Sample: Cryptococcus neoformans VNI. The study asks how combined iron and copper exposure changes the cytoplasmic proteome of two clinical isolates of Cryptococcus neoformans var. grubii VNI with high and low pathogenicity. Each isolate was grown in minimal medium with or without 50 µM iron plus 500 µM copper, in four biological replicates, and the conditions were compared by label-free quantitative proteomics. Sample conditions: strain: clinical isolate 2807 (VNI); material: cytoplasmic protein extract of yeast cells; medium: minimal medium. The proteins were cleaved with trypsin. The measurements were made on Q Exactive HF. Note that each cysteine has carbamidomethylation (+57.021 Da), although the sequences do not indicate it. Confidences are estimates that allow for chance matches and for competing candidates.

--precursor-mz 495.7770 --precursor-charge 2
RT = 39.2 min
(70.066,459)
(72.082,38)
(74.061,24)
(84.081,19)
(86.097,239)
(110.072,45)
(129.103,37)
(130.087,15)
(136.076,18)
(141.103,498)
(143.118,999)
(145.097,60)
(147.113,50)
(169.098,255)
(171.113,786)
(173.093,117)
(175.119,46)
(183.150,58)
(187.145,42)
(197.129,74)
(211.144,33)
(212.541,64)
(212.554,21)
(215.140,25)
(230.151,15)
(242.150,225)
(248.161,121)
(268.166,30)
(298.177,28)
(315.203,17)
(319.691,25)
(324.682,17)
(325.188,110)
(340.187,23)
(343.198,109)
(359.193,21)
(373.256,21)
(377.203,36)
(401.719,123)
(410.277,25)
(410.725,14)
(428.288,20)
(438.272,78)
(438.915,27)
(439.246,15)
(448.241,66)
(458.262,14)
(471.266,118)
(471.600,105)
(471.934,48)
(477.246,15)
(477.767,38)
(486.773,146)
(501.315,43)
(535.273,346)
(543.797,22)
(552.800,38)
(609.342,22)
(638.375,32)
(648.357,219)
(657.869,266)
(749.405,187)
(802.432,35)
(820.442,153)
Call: GLATISAETK
How sure: firm
Runners-up: none in contention
Mods: none | Chemical formula: C42H75N11O16 | Precursor error: +0.1 ppm | Intensity explained: 65% | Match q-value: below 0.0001
Fragment ions: a2 at 143.118, b2 at 171.113, y5 at 535.273, imm L/I at 86.097, b3 at 242.150, y6 at 648.357, y7 at 749.405, y8 at 820.442, precursor-H2O++ at 486.773, y8-H2O++ at 401.719, y2 at 248.161, internal-AT at 173.093, b4-H2O at 325.188, b4 at 343.198, b5-H2O at 438.272, internal-TI-H2O at 197.129, y4 at 448.241, internal-AT-CO at 145.097, y1 at 147.113, internal-TI-CO at 187.145, y1-H2O at 129.103, y3 at 377.203, y8-H2O at 802.432, internal-TI at 215.140, imm T at 74.061, y3-H2O at 359.193, imm K-NH3 at 84.081, y6++ at 324.682, a4 at 315.203, y2-H2O at 230.151, y1-NH3 at 130.087, y9-H2O++ at 458.262, y8++ at 410.725